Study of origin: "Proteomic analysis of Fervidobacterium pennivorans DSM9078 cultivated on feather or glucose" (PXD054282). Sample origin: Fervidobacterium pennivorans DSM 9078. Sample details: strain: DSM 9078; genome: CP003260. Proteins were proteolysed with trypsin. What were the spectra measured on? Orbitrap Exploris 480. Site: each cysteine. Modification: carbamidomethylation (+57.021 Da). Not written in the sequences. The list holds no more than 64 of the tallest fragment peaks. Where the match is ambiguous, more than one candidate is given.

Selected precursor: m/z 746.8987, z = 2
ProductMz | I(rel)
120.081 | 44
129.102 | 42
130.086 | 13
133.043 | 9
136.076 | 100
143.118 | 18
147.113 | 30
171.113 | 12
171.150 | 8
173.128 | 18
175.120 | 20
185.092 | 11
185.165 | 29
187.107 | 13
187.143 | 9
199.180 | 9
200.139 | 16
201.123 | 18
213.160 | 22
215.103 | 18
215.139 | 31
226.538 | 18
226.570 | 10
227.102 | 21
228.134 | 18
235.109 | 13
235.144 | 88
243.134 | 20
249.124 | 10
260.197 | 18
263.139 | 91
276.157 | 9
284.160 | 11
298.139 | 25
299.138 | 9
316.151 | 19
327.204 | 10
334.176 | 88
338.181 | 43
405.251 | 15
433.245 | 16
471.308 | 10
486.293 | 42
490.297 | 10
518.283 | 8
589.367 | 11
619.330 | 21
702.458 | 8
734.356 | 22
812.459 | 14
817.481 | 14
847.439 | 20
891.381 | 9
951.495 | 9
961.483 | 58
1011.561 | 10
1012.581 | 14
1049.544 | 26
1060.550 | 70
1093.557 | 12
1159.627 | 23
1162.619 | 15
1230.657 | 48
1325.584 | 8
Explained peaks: {"Imm-Y": 136.08, "b2": 263.14, "a2": 235.14, "b3": 334.18, "y9": 1060.55, "y8": 961.48, "y11": 1230.66, "y1-H2O": 129.10, "internal TL": 215.14, "y1": 147.11, "y10": 1159.63, "y6": 734.36, "y5": 619.33, "y7": 847.44, "internal LE": 243.13, "internal AV-CO": 143.12, "internal NL": 228.13, "b4": 433.25, "internal NL-CO": 200.14, "a4": 405.25, "y1-NH3": 130.09, "internal YA": 235.11, "internal AV": 171.11, "internal VNL": 327.20, "internal TL-CO": 187.14, "y2": 276.16, "y4": 518.28}
Interpretation: VYAVVNLDTLEEK
Confidence in the match: 0.99
PTMs: none
Elemental formula: C67H109N15O23
Precursor mass error: +0.5 ppm
Matched intensity: 60%
Cleavages seen: 10 of 12
Species: Fervidobacterium pennivorans
Observed mass: 1491.783 Da
Order not shown by the fragments: V1-Y2, L10-E11